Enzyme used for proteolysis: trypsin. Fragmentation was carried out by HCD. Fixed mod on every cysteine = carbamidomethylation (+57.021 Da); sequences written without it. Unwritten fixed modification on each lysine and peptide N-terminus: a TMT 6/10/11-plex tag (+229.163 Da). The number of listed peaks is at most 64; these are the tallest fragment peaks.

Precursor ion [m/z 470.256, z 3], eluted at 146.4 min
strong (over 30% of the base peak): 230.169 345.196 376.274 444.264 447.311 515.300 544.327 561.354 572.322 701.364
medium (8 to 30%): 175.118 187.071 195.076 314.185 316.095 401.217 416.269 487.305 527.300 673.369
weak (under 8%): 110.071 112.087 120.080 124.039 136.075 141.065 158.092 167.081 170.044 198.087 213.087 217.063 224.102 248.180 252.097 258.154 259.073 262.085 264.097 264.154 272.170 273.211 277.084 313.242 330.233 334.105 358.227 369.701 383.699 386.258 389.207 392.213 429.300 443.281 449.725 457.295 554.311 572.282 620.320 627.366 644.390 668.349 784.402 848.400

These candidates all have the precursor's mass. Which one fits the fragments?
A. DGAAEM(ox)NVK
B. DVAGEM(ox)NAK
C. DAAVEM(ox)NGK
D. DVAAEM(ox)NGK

Choice B, DVAGEM(ox)NAK.

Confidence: firm
Assigned peaks: internal-GE at 187.071 | tag ion at 230.169 | internal-EM(ox)-H2O at 259.073 | internal-M(ox)N at 262.085 | internal-EM(ox) at 277.084 | internal-GEM(ox)-H2O at 316.095 | internal-GEM(ox) at 334.105 | b_1+ at 345.196 | y_1+ at 376.274 | a_2+ at 416.269 | y_2-H2O+ at 429.300 | b_2+ at 444.264 | y_2+ at 447.311 | a_3+ at 487.305 | b_3+ at 515.300 | y_3-NH3+ at 544.327 | b_4-H2O+ at 554.311 | y_3+ at 561.354 | b_4+ at 572.322 | y_4-CH4SO+ at 644.390 | a_5+ at 673.369 | b_5+ at 701.364 | b_6-CH4SO+ at 784.402 | b_6+ at 848.400